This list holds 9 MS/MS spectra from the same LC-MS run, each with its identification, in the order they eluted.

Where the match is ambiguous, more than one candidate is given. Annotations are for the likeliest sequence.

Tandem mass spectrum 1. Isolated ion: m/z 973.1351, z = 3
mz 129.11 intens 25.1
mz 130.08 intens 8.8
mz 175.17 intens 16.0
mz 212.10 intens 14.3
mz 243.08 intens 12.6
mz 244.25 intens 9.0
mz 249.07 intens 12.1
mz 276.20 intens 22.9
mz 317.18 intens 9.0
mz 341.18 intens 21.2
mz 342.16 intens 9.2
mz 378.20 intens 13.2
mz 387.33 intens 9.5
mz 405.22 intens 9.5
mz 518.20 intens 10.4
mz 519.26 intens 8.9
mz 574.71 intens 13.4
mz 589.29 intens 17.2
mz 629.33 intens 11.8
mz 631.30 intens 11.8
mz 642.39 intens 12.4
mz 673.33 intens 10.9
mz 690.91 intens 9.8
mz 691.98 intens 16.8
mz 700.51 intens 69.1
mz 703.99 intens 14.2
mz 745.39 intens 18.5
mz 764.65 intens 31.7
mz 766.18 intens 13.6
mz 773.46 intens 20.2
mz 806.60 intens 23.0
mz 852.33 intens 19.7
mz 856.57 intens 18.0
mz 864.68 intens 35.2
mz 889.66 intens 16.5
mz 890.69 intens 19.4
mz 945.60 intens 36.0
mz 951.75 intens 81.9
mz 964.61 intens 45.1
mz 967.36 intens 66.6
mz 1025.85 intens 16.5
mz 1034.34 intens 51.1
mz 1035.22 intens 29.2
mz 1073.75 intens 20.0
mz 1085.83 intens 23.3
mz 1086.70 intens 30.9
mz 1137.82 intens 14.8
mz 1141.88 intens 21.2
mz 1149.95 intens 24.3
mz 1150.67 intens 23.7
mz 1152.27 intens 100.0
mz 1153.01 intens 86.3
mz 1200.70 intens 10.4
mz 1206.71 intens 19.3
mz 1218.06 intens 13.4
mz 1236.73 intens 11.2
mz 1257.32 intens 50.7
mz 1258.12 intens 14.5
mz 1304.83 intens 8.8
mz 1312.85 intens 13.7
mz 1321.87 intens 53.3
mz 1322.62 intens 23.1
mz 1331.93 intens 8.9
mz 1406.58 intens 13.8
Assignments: 175.17: y1+ | 276.20: b2+ | 405.22: b3+ | 629.33: y5+ | 700.51: y13++ | 764.65: y14++ | 967.36: precursor-H2O+++ | 1085.83: y21++ | 1149.95: y22++ | 1206.71: y23++ | 1236.73: b24-H2O++ | 1257.32: y24++ | 1312.85: y25-H2O++ | 1321.87: y25++
Call: M[Oxidation]KETIQGTGSWGPEPPGPGTTYSNPRR
Estimated confidence: 0.90
Precursor mass error: +0.3 ppm
Neutral mass: 2916.383 Da

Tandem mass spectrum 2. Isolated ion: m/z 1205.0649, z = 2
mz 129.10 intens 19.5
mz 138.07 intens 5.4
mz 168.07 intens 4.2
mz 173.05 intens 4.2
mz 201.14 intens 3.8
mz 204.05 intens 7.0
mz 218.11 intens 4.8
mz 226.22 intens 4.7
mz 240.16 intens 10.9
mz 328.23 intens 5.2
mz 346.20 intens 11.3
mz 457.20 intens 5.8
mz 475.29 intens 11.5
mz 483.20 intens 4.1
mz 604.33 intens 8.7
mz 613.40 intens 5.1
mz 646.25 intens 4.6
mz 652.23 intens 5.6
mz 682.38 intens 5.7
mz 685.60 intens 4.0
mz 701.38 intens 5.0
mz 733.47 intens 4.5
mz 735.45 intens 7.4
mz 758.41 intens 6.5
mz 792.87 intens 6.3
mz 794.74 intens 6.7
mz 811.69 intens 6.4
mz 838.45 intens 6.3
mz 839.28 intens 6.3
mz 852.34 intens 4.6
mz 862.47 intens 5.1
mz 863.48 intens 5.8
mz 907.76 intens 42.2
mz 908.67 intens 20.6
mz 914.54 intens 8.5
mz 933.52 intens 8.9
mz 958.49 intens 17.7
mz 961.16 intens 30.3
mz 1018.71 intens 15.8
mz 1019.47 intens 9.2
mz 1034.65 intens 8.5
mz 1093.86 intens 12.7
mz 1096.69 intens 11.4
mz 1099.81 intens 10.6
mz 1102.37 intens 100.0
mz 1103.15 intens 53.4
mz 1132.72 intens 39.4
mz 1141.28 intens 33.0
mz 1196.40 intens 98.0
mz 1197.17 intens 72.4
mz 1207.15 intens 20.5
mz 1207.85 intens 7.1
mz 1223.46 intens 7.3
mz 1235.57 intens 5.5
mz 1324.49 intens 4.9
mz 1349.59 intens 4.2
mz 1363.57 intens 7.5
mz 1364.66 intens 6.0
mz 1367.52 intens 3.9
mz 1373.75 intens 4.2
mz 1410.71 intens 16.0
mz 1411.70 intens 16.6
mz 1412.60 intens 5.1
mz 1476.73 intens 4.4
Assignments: 129.10: y1-H2O+ | 201.14: y2-NH3+ | 218.11: y2+ | 328.23: y3-H2O+ | 346.20: a3+ or y3+ | 457.20: y4-H2O+ | 475.29: y4+ | 604.33: y5+ | 733.47: y6+ | 758.41: b6+ | 862.47: y7+ | 933.52: y8+ | 958.49: b8+ | 961.16: y17++ | 1018.71: y18++ | 1096.69: b19++ | 1196.40: precursor-H2O++ | 1235.57: b11+ | 1363.57: b12+ | 1364.66: b12+ isotope | 1476.73: b13+
Call: LMEDRIAECSSQLAEEEEKAK
Estimated confidence: 0.99
Precursor mass error: -1.9 ppm
Neutral mass: 2408.115 Da

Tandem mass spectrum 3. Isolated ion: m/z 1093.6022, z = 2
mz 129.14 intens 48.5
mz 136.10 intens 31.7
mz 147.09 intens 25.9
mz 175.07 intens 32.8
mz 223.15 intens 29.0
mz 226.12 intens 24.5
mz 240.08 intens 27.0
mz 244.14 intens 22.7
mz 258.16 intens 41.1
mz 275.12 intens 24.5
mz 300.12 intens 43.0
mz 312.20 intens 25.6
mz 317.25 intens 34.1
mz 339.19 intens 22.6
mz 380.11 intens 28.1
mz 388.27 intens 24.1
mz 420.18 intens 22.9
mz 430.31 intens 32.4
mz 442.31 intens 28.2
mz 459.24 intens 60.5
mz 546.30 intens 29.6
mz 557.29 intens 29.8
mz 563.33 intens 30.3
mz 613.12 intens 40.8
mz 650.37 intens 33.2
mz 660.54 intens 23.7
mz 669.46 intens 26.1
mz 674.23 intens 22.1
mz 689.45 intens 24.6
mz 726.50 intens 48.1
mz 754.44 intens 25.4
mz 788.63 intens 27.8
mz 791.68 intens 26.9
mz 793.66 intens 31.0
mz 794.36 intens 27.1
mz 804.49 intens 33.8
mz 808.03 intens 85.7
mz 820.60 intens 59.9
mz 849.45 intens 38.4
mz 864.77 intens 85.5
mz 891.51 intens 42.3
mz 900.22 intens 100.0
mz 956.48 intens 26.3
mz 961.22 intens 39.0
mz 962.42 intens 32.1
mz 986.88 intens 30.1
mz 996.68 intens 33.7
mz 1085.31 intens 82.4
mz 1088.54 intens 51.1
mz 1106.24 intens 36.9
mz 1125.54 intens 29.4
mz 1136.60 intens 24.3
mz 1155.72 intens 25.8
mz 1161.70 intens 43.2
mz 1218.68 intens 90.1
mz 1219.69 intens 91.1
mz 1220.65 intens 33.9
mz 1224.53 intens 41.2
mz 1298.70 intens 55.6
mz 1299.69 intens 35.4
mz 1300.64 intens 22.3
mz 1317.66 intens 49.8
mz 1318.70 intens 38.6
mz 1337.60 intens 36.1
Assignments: 129.14: a1+ | 136.10: immonium Y | 147.09: y1+ | 275.12: y2+ | 388.27: y3+ | 459.24: y4+ | 563.33: b9++ | 669.46: b11++ | 754.44: b6+ | 808.03: b14++ | 849.45: y8+ | 956.48: b17++ | 996.68: b8+ | 1125.54: b9+ | 1224.53: b10+ | 1337.60: b11+
Call: RYPTVHEIEVIGGYLALQK
Estimated confidence: 0.99
Precursor mass error: +0.1 ppm
Neutral mass: 2185.190 Da

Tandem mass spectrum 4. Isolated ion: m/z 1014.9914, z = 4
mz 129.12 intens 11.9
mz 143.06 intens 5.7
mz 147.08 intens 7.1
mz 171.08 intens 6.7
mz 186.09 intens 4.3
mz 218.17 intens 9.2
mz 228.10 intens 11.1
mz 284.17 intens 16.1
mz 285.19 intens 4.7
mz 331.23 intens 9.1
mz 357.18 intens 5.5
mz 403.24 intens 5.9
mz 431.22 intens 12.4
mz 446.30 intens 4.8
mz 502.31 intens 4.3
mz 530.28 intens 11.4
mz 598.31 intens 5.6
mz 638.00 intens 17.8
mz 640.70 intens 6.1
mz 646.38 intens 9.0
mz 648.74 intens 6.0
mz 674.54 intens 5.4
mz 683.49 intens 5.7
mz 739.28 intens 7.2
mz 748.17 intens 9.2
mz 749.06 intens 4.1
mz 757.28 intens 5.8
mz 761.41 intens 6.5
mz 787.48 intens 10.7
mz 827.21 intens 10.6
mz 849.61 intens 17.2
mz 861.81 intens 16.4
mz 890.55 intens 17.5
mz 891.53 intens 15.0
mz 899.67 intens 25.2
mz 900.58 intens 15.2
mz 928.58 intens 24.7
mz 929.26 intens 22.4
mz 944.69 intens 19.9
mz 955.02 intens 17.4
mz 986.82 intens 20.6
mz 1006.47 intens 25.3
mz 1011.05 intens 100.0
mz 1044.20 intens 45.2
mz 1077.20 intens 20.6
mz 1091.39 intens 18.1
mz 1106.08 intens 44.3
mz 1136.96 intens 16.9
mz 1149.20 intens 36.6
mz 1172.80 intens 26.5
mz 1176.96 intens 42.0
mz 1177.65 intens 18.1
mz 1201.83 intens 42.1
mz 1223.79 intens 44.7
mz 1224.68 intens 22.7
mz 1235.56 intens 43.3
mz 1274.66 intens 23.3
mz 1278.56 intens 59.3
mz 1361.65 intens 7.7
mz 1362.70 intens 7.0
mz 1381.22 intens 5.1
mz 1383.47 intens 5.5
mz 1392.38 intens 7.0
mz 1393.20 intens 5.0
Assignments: 129.12: y1-H2O+ | 147.08: y1+ | 171.08: b2+ | 218.17: y2+ | 284.17: b3+ | 331.23: y3+ | 403.24: a4+ | 431.22: b4+ | 446.30: y4+ | 530.28: b5+ | 598.31: b10++ | 638.00: y12++ | 646.38: y6+ | 648.74: b11++ | 761.41: y7+ | 787.48: b7+ | 890.55: y8+ | 899.67: b25+++ | 928.58: b26+++ | 955.02: y28+++ or b27-H2O+++ | 1044.20: y20++ | 1136.96: y22++ | 1176.96: y33+++ | 1177.65: y11+ | 1223.79: y24++ | 1274.66: y12+ | 1278.56: b11-H2O+ | 1361.65: y13+ | 1362.70: y13+ isotope | 1381.22: y27++ | 1392.38: b26++
Call: GILFVKEYMNTSEVSSGKPVSSHCDSPSSIEDSLDLAK
Estimated confidence: 0.99
Precursor mass error: +0.5 ppm
Neutral mass: 4055.936 Da

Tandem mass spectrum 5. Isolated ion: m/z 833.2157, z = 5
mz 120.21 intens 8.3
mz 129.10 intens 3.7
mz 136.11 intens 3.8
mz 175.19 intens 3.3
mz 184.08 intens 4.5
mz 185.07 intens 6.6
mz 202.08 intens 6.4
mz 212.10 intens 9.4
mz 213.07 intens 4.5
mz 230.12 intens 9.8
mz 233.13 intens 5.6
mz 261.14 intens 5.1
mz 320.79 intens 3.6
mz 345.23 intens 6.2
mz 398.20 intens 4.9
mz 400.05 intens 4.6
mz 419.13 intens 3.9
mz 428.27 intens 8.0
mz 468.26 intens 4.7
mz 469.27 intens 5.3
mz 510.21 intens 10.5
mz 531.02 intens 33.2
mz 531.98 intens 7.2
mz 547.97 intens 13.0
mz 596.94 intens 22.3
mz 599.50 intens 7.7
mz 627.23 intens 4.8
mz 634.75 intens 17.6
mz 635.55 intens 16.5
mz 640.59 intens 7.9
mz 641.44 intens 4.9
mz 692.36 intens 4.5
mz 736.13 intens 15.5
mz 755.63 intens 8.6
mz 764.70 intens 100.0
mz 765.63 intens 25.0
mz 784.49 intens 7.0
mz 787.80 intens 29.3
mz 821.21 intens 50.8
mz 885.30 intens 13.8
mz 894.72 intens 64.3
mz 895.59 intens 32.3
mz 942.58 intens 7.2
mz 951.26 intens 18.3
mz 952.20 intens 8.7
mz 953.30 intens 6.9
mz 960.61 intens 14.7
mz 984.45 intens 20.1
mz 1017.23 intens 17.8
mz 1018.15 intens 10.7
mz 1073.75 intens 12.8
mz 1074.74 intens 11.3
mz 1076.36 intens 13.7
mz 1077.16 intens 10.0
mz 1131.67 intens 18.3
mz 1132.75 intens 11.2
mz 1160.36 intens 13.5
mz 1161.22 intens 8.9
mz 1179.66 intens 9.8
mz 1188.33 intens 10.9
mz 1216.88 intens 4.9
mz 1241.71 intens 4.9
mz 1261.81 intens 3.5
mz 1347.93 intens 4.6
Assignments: 120.21: immonium F | 175.19: y1+ | 202.08: a2+ | 212.10: b2-H2O+ | 230.12: b2+ | 320.79: y5++ | 428.27: y3+ | 531.02: y9++ | 599.50: y10++ | 627.23: b5+ | 692.36: y12++ | 736.13: y13++ | 764.70: y14++ | 821.21: y15++ | 894.72: y16++ | 951.26: y17++ | 1017.23: b18++ | 1131.67: b20++ | 1160.36: y21++ | 1188.33: b21++ | 1216.88: y22++ | 1261.81: b22++ | 1347.93: y24++
Call: NDPNWANSPSKEKDFLSCDLIFLGSDAHPPLLPDRPR
Estimated confidence: 0.99
Precursor mass error: +1.0 ppm
Neutral mass: 4161.042 Da

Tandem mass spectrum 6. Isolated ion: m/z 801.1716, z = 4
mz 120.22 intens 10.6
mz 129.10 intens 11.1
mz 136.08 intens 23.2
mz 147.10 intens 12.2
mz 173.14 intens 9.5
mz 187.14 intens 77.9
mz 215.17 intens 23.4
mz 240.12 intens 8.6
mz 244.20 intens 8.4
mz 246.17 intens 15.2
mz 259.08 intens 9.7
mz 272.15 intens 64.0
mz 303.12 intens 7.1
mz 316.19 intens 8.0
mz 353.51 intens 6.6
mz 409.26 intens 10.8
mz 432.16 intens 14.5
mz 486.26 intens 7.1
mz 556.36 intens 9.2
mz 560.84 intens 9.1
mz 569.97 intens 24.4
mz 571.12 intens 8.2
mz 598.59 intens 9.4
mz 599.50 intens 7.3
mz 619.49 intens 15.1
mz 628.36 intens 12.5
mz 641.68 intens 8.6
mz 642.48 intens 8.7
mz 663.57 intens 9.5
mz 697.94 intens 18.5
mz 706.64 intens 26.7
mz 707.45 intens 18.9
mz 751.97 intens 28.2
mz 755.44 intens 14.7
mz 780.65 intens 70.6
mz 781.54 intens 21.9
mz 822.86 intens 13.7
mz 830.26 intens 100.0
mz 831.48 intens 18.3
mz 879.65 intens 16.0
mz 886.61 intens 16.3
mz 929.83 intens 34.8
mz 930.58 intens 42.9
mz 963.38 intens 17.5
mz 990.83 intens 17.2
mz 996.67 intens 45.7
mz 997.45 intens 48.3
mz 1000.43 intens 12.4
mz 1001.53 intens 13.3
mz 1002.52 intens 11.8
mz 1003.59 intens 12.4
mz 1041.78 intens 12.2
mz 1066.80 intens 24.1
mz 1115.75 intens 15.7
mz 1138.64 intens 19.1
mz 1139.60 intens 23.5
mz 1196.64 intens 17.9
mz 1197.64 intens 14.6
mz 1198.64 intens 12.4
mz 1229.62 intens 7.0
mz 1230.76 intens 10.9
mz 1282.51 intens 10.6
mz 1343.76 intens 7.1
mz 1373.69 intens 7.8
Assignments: 120.22: immonium F | 129.10: y1-H2O+ | 136.08: immonium Y | 147.10: y1+ | 187.14: a2+ | 215.17: b2+ | 246.17: y2+ | 316.19: b3+ | 409.26: y3+ | 569.97: y10++ | 619.49: y5+ | 751.97: y14++ | 780.65: y15++ | 830.26: y16++ | 886.61: y17++ | 929.83: y18++ | 996.67: y29+++ | 1003.59: y19++ | 1041.78: y9+ | 1138.64: y10+ | 1139.60: b11+ | 1196.64: b12+ | 1197.64: b12+ isotope | 1282.51: y12+ | 1343.76: b13+
Call: TITLDRGPDGLGFSIVGGYGSPHGDLPIYVK
Estimated confidence: 0.99
Precursor mass error: +2.1 ppm
Neutral mass: 3200.657 Da

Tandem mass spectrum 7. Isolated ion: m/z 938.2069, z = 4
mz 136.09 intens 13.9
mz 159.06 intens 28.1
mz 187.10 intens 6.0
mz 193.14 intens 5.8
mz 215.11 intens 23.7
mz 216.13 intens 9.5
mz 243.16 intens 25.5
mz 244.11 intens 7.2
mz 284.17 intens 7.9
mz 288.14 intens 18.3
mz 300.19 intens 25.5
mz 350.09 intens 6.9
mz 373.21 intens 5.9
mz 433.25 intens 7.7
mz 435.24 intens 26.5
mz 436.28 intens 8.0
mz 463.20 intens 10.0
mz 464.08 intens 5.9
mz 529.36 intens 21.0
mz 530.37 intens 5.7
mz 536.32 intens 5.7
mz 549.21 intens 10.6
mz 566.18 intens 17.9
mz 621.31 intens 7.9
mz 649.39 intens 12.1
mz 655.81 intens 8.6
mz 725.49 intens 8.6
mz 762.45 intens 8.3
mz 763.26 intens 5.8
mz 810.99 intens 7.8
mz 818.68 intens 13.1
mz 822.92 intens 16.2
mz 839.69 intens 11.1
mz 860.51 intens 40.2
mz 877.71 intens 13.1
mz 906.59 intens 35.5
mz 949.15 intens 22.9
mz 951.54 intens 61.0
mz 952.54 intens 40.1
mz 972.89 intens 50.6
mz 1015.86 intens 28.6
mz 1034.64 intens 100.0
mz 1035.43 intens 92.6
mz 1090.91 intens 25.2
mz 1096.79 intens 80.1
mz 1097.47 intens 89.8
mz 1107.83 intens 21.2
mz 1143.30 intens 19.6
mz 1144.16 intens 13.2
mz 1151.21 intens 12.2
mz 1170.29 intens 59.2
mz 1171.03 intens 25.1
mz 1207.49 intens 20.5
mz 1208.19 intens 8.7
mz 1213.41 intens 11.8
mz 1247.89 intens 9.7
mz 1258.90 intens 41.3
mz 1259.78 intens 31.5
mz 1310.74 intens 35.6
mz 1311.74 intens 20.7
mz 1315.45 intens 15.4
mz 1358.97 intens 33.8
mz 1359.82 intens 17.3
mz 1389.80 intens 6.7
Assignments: 136.09: immonium Y | 159.06: immonium W | 215.11: a2+ | 243.16: b2+ | 300.19: b3+ | 373.21: y6++ | 435.24: a4+ | 463.20: b4+ | 621.31: a5+ | 649.39: b5+ | 762.45: y19+++ | 810.99: y13++ | 818.68: b15++ | 839.69: y21+++ or b22+++ | 906.59: b8+ or y23+++ | 949.15: y24+++ | 972.89: y25+++ | 1015.86: y26+++ | 1034.64: b9+ or y27+++ | 1096.79: y28+++ | 1107.83: y18++ | 1143.30: y19++ | 1151.21: y29+++ | 1170.29: y30+++ | 1208.19: b21++ | 1258.90: y21++ or b22++ | 1315.45: y22++ | 1358.97: y23++
Call: LEGYWGEAQSLCQAVDEHLRETQAQYQALERK
Estimated confidence: 0.99
Precursor mass error: +2.2 ppm
Neutral mass: 3748.798 Da

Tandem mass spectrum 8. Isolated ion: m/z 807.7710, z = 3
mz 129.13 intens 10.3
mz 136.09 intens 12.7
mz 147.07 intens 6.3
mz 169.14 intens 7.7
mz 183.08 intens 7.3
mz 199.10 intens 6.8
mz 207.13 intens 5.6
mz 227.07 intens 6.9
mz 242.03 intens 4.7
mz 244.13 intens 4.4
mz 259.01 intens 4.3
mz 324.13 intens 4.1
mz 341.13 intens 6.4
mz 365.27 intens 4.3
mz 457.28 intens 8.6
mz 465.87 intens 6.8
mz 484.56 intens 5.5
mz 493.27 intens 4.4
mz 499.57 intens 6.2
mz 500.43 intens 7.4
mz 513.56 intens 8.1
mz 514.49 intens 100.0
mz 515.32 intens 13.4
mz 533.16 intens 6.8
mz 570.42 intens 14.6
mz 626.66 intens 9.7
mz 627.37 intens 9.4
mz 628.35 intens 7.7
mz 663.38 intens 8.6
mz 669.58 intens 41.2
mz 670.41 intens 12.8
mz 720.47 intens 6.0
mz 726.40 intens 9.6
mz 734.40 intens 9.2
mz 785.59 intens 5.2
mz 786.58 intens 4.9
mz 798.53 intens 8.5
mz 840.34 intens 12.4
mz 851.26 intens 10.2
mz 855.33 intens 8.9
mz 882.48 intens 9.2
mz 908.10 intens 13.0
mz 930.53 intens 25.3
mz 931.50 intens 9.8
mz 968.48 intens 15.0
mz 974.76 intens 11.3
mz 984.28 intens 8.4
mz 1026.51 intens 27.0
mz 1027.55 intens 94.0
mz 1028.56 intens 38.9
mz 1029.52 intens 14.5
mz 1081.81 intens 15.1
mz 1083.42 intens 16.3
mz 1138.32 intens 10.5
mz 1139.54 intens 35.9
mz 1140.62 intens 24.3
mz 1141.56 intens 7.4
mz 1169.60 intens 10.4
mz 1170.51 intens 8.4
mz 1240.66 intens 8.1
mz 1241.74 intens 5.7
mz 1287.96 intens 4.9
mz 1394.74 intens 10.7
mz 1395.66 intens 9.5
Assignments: 465.87: y10++ | 493.27: b6+ | 514.49: y11++ | 570.42: b12++ | 626.66: b13++ | 663.38: y7+ | 734.40: y8+ | 930.53: y10+ | 931.50: y10+ isotope | 1026.51: b11+ | 1027.55: y11+ | 1028.56: y11+ isotope | 1139.54: b12+ | 1140.62: b12+ isotope | 1169.60: y13+ | 1170.51: y13+ isotope | 1394.74: b15+ | 1395.66: b15+ isotope
Call: GPPPGSPEPPILLAAPPVASACLGGR
Estimated confidence: 0.90
Precursor mass error: +1.1 ppm
Neutral mass: 2420.291 Da

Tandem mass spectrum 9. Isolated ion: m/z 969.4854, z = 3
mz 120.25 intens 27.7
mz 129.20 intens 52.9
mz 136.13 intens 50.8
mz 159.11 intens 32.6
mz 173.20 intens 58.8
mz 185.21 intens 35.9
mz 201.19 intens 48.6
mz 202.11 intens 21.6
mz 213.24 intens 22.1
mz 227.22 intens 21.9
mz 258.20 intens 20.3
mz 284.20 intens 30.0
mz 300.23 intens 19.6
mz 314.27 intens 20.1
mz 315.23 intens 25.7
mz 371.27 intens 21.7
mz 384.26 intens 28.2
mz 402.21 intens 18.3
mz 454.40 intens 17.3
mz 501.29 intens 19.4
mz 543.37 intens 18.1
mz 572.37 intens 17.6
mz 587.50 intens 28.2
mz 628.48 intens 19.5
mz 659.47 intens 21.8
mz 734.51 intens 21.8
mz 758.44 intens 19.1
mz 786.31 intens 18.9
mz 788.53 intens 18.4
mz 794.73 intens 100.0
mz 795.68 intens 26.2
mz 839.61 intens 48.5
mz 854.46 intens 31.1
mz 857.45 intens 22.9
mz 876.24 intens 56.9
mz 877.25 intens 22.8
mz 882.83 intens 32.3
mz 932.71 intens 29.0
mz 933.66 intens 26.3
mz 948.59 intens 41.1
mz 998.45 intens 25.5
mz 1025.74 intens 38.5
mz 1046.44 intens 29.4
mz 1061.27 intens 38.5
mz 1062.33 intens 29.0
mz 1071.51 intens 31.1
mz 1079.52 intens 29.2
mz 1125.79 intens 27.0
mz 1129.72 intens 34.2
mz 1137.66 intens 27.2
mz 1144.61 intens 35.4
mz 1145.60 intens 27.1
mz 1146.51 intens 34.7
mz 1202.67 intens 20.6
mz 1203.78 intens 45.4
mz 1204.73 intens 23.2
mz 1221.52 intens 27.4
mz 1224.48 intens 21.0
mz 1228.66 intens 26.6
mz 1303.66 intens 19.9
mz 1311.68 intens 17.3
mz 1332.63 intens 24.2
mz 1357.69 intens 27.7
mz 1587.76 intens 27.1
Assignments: 120.25: immonium F | 129.20: y1-H2O+ | 136.13: immonium Y | 173.20: a2+ | 201.19: b2+ | 315.23: b3+ | 384.26: b4-H2O+ | 402.21: b4+ | 501.29: b5+ | 659.47: y5+ | 758.44: y6+ | 786.31: b8+ | 794.73: y14++ | 857.45: b9+ | 876.24: y15++ | 932.71: y16++ | 1025.74: y18++ | 1061.27: y19++ | 1146.51: y21++ | 1203.78: y22++ | 1587.76: y14+
Call: SINSVDGLASVLYPGCDTLDKVFMYAK
Estimated confidence: 0.90
Precursor mass error: +3.5 ppm
Neutral mass: 2905.434 Da

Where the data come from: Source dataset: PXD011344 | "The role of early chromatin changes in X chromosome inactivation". Material from Mus musculus was analysed. Recorded for this sample: strain: TX1072 female embryonic stem cell line or derived clone; material: embryonic stem cell nuclear extract; extract: anti-FLAG immunoprecipitation, on-bead digest. The enzyme used for digestion was trypsin. The mass spectrometer used was Orbitrap Fusion, with HCD as the fragmentation method. Low-resolution MS/MS; allow 0.5 m/z on fragment masses.